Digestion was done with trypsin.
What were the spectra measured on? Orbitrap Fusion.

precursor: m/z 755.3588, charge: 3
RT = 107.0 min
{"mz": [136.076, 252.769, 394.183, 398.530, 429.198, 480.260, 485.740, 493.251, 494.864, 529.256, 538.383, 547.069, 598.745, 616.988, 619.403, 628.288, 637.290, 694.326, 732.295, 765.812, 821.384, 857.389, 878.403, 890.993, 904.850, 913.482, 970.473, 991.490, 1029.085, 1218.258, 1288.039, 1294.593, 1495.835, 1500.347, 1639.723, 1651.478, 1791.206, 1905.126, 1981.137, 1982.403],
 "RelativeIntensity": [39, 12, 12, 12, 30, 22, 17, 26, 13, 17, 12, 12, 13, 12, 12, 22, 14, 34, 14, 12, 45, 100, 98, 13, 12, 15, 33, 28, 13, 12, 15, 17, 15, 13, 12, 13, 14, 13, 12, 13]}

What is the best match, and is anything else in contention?
HGQAVSNYLSDTLGPDEWFK, probability 0.99

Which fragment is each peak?
480.260 y3
821.384 y6
878.403 y7
991.490 y8
1294.593 y11
394.183 b4
493.251 b5
694.326 b7
857.389 b8
429.198 b8 2+
970.473 b9
485.740 b9 2+
529.256 b10 2+
637.290 b12 2+
628.288 b12-H2O 2+
136.076 imm(Y)

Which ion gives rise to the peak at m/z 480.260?
m/z 480.260 is due to y3, that is, the last 3 residues (WFK), charge 1+.

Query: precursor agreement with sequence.
Compared with the calculated m/z (755.3588), the error amounts to 0.0 ppm.

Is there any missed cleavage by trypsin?
Missed sites: 0.